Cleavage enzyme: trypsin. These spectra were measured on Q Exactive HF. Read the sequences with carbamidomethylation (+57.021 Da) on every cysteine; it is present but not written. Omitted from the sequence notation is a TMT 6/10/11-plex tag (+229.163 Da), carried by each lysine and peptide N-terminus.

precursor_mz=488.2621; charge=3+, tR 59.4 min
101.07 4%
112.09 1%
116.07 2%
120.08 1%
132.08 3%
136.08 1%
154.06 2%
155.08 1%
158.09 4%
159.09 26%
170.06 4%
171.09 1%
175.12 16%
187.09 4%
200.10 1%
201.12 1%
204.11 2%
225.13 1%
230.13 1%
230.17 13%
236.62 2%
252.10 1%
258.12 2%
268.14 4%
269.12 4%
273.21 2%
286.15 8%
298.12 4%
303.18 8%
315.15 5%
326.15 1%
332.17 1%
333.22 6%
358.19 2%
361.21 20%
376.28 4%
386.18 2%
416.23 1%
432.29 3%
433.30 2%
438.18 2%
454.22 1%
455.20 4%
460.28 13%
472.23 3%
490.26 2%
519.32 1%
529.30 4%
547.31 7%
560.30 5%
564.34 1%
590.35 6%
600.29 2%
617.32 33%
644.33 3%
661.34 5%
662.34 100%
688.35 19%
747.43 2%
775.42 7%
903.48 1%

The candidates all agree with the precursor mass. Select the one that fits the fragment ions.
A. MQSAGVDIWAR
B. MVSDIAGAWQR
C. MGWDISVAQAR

B fits best. The b and y ions that match come to 2 for A, 11 for B and 2 for C.

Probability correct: 99%
Peak identities: 662.34 -> b4; 617.32 -> y5; 159.09 -> imm W; 361.21 -> b1; 688.35 -> y6; 175.12 -> y1; 460.28 -> b2; 230.17 -> intact tag; 286.15 -> y2-NH3; 303.18 -> y2; 547.31 -> b3; 775.42 -> b5; 333.22 -> a1; 315.15 -> int WQ; 560.30 -> y4; 529.30 -> b3-H2O; 101.07 -> imm Q; 158.09 -> y1-NH3; 432.29 -> a2; 644.33 -> b4-H2O; 472.23 -> y3-NH3; 258.12 -> int AW; 600.29 -> y5-NH3; 236.62 -> y3-NH3^2; 386.18 -> int AWQ; 230.13 -> int AW-CO; 112.09 -> imm R-NH3; 903.48 -> b7; 200.10 -> int AGA; 519.32 -> a3